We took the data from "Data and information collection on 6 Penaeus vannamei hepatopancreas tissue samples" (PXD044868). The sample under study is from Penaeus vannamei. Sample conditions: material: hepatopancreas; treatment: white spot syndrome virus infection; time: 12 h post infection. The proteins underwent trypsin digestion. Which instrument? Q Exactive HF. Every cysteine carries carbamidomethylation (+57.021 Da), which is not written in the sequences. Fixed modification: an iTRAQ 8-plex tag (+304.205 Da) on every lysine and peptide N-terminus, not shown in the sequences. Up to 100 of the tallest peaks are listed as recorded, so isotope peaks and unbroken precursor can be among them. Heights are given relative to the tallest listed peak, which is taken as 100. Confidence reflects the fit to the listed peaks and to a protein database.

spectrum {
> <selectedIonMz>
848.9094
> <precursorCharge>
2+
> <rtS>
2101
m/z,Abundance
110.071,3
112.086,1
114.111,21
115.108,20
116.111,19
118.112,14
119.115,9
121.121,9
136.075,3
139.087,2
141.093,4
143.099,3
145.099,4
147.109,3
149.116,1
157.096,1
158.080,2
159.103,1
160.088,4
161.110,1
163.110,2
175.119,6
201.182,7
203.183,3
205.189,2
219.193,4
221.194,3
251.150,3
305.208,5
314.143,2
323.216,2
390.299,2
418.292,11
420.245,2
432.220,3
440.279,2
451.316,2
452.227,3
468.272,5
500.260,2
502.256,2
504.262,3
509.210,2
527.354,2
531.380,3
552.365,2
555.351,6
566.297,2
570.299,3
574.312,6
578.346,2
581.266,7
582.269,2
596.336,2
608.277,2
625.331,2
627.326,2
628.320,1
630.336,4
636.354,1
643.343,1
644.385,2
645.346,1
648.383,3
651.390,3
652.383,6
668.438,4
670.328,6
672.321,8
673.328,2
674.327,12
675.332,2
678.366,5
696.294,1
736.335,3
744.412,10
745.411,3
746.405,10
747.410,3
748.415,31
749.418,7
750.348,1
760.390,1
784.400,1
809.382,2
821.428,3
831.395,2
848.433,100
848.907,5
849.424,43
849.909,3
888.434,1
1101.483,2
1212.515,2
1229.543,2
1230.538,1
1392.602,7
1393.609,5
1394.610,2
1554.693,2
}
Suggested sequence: YQYEIDEYNR
Confidence: strong
Modified residues: only the fixed ones; Chemical formula: C69[13C]7H109N18[15N]O25; Species: Penaeus vannamei
Labelled peaks: imm(R-NH3) = 112.086; tag reporter = 114.111; tag reporter = 115.108; tag reporter = 116.111; tag reporter = 118.112; tag reporter = 119.115; tag reporter = 121.121; imm(Y) = 136.075; y1+ = 175.119; a1+ = 440.279; y3+ = 452.227; b1+ = 468.272; y4+ = 581.266; y4+ isotope = 582.269; b2+ = 596.336; y5+ = 696.294; y6+ = 809.382; p++ = 848.907; b4+ = 888.434; y8+ = 1101.483; y9-NH3+ = 1212.515; y9+ = 1229.543; y9+ isotope = 1230.538